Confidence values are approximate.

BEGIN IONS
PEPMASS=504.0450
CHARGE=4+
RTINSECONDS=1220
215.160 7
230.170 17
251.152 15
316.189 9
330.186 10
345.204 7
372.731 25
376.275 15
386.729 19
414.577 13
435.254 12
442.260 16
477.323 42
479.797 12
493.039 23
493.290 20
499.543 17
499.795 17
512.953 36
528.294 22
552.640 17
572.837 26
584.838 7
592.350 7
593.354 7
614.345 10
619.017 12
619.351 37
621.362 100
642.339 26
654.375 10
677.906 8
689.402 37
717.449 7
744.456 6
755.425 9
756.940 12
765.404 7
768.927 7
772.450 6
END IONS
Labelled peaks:
y1 +K[TMT6plex] 376.275
y2 +T 477.323
y3 +D 592.350
y4 +P 689.402
y4++ 345.204
y6++ +LR 479.797
y7++ +W 572.837
y8++ +P 621.362
y8+++ 414.577
y9++ +L 677.906
y11++ +GT 756.940
b2++ +[TMT6plex]-RD 251.152
b4++ +GT 330.186
b5 +L 772.450
b5++ 386.729
b6++ +P 435.254
b7++ +W 528.294
b8++ +L 584.838
b9+++ +R 442.260
b11++ +PD 768.927
b11+++ 512.953
b4-NH3 642.339
b5-NH3 755.425
b9-NH3++ 654.375
a5 744.456
p-H2O++++ 499.543
internal-PWLRPD 765.404
intact tag 230.170
p-H2O++++ 13C 499.795
Best hit: [TMT6plex]-RDGTLPWLRPDTK[TMT6plex] (confidence 99%)
PTMs: a TMT 6/10/11-plex tag on the N-terminus and a TMT 6/10/11-plex tag on K13; Calculated mass: 2012.1573 Da; Precursor error: -3.2 ppm; Share of listed intensity explained: 76%; Protein: S-adenosylmethionine synthase (CTHT_0009260, G0S098); Species: Chaetomium thermophilum; Measured neutral mass: 2012.151 Da; Order taken from the database: R1-D2, G3-T4

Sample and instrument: Sampled organism(s): Thermochaetoides thermophila. enzyme=trypsin. Mass spectrometer: Q Exactive Plus. Fragmentation method: HCD.